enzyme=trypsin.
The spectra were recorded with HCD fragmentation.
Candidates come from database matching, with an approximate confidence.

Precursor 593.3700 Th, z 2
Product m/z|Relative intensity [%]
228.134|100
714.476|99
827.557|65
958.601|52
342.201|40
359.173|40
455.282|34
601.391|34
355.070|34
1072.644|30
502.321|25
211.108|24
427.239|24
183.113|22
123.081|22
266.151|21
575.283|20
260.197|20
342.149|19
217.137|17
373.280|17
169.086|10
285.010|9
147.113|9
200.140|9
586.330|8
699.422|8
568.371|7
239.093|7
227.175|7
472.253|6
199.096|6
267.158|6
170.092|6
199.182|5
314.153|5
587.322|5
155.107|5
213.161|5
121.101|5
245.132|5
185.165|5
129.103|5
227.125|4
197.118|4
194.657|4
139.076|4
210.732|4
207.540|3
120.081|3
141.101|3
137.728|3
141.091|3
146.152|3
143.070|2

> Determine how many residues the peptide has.
Peptide length = 10 residues.

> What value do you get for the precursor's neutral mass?
Neutral mass = 2 × (m/z − 1.00728) = 1184.725 Da.

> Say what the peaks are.
129.103 → y1-H2O
147.113 → y1
185.165 → LV-CO internal
199.182 → IL-CO internal
200.140 → a2
211.108 → b2-NH3
213.161 → LV internal
217.137 → MI-CO internal
227.175 → IL internal
228.134 → b2
245.132 → MI internal
260.197 → y2
342.149 → b3-NH3
342.201 → LVQ[+0.9840] internal
359.173 → b3
373.280 → y3
455.282 → ILVQ[+0.9840] internal
472.253 → b4
502.321 → y4
601.391 → y5
714.476 → y6
827.557 → y7
958.601 → y8
1072.644 → y9

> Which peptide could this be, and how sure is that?
1. LNMILVQ[+0.9840]ILK 0.99

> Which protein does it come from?
Exportin-1 (XPO1, O14980), residues 130 to 139.

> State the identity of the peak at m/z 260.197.
It is y2 at m/z 260.197: the last 2 residues (LK), charge 1+.